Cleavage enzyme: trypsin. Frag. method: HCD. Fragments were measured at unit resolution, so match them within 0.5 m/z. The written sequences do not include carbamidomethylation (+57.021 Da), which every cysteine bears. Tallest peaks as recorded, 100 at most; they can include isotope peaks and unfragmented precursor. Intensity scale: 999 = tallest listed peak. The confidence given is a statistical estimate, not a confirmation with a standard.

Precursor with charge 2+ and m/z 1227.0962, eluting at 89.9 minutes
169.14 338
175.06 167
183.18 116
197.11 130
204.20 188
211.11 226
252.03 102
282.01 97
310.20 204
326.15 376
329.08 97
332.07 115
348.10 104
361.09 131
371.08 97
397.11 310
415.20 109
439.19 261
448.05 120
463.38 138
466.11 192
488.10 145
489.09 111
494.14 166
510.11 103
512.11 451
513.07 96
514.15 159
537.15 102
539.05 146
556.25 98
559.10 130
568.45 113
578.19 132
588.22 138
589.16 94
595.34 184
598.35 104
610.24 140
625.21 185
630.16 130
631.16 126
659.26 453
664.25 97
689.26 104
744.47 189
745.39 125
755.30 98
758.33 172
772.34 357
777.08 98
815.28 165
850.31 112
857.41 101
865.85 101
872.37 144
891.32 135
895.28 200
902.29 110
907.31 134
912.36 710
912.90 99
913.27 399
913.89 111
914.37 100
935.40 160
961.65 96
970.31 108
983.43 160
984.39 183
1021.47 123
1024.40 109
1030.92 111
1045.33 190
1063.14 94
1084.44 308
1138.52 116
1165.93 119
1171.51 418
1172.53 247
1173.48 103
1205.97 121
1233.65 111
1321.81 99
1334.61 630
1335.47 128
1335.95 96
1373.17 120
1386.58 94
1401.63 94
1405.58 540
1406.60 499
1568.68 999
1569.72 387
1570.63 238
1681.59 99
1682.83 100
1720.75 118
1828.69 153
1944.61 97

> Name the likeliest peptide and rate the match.
1. IPVEADFLYAYSTAPGYFSWR (0.99)

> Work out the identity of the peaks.
y1 175.06, a2 183.18, b2 211.11, b3 310.20, y2 361.09, b4 439.19, y3 448.05, b5 510.11, y4-NH3 578.19, y4 595.34, b6 625.21, y5 758.33, b7 772.34, y6 815.28, a8 857.41, y7 912.36, y8 983.43, y9 1084.44, y10 1171.51, y10 13C 1172.53, y11 1334.61, y11 13C 1335.47, y12 1405.58, y12 13C 1406.60, y13 1568.68, y13 13C 1569.72, y15 1828.69

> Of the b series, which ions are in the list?
b2, b3, b4, b5, b6 and b7.

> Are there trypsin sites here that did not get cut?
Count: 0.

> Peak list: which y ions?
y1, y2, y3, y4, y5, y6, y7, y8, y9, y10, y11, y12, y13 and y15.

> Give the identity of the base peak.
It is y13 at m/z 1568.68: the last 13 residues (YAYSTAPGYFSWR), charge 1+.